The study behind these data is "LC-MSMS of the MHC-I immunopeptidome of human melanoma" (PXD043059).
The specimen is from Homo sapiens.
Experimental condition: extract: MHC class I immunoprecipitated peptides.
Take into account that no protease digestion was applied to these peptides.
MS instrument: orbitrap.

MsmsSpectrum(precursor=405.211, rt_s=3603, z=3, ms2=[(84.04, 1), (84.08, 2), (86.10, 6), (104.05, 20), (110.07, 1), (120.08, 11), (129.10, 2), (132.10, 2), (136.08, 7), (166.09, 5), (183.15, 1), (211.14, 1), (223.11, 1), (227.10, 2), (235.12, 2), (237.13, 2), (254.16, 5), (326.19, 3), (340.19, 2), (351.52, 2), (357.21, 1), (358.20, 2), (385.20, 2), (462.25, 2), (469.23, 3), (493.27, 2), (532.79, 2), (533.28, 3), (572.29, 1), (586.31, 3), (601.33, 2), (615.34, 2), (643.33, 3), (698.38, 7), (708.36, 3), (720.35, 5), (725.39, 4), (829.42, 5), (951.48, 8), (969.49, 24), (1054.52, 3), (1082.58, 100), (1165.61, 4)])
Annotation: 132.10 -> y1, 358.20 -> y3, 601.33 -> y5, 698.38 -> y6, 829.42 -> y7, 493.27 -> y8^2, 1082.58 -> y9, 385.20 -> b3, 340.19 -> y3-18, 532.79 -> y9-18^2, 533.28 -> y9-17^2, 357.21 -> a3, 227.10 -> internal PE, 254.16 -> internal PR, 725.39 -> internal PRMPSR, 84.04 -> E-18 immonium, 86.10 -> L/I immonium, 104.05 -> M immonium
Proposed sequence: MPRMPSRPEL
Confidence: confident
Formula: C51H88N16O14S2; Bond coverage: 7 of 9; Source protein: Apoptosis-stimulating of p53 protein 2 (TP53BP2, Q13625); Protein positions: 356-365; Observed mass: 1212.611 Da